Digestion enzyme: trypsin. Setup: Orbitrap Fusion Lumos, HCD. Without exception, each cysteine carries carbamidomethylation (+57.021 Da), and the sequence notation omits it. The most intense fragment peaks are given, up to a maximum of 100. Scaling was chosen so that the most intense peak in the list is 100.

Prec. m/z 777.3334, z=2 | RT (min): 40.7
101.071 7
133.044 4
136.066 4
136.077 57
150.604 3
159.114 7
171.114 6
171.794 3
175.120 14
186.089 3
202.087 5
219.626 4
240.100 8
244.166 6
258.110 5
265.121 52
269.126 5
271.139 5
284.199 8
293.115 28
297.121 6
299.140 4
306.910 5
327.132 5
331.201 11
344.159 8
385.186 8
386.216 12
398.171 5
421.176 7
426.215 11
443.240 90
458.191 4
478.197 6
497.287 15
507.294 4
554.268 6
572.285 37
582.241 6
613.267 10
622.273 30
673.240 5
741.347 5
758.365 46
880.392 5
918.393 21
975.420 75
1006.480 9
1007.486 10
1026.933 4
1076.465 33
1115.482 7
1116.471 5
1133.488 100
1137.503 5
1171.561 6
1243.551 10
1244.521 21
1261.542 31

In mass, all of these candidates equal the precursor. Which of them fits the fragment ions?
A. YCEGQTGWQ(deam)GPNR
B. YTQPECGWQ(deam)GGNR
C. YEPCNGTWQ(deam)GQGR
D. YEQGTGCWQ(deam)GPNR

D. Ion matches (b and y): 5 for A, 2 for B, 3 for C and 13 for D.

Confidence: confident
Identified fragments:
imm(Q) 101.071
imm(C(cam)) 133.044
imm(Y) 136.077
y1+ 175.120
internal QG 186.089
internal EQ-H2O 240.100
internal EQ 258.110
a2+ 265.121
internal GPN 269.126
b2+ 293.115
internal QGTG 344.159
y3+ 386.216
internal Q(deam)GPN 398.171
b3+ 421.176
y4-NH3+ 426.215
y4+ 443.240
b4+ 478.197
y5+ 572.285
y11-H2O++ 622.273
y6-NH3+ 741.347
y6+ 758.365
y7+ 918.393
y8+ 975.420
y9+ 1076.465
y10-H2O+ 1115.482
y10-NH3+ 1116.471
y10+ 1133.488
y11-H2O+ 1243.551
y11-NH3+ 1244.521
y11+ 1261.542